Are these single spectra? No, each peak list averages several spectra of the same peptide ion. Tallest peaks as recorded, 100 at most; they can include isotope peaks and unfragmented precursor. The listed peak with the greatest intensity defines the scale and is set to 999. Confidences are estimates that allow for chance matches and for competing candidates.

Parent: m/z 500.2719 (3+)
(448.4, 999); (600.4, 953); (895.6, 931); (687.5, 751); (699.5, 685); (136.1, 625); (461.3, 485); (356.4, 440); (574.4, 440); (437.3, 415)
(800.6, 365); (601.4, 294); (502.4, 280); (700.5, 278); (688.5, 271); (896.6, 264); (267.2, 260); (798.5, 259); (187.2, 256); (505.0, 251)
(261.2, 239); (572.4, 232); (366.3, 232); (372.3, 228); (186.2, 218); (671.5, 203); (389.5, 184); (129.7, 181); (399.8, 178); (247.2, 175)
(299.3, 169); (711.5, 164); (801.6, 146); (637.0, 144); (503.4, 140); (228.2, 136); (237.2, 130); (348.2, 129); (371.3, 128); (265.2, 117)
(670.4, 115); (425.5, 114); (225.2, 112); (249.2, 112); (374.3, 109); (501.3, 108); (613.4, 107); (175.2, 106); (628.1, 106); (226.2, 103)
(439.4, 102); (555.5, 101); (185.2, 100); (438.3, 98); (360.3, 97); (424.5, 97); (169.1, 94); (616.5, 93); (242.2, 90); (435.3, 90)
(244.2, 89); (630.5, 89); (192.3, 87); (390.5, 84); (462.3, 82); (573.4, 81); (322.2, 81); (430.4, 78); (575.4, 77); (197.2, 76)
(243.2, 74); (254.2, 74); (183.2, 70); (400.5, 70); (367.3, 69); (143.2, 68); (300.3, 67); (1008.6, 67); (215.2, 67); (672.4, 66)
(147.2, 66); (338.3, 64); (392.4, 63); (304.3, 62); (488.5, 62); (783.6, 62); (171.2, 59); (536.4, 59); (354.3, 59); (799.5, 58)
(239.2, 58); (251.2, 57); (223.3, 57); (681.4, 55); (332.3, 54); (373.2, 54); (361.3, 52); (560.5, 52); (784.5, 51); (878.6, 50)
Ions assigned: 147.2 = y1 +K, 261.2 = y2 +N, 502.4 = y4 +LQ, 630.5 = y5 +Q, 687.5 = y6 +G, 800.6 = y7 +L, 267.2 = b2 +HE, 366.3 = b3 +V, 437.3 = b4 +A, 600.4 = b5 +Y, 699.5 = b6 +V, 435.3 = b8 2+ +LG, 244.2 = y2-NH3, 371.3 = y3-H2O, 372.3 = y3-NH3, 613.4 = y5-NH3, 670.4 = y6-NH3, 783.6 = y7-NH3, 249.2 = b2-H2O, 348.2 = b3-H2O, 239.2 = a2, 338.3 = a3, 572.4 = a5, 136.1 = imm Y, 367.3 = b3 iso1, 373.2 = y3-NH3 iso1, 438.3 = b4 iso1, 601.4 = b5 iso1, 688.5 = y6 iso1, 700.5 = b6 iso1, 801.6 = y7 iso1
Candidates:
* HEVAYVLGQLQNK, probability 99%
Chemical formula: C67H107N19O20
Theoretical neutral mass: 1497.7940 Da
Share of listed intensity explained: 43%
Residues the ladder does not order: H1-E2, L10-Q11

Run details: The sample was prepared from Zea mays. Dissociation method: HCD. Fragment masses are of low resolution, good to about 0.5 m/z.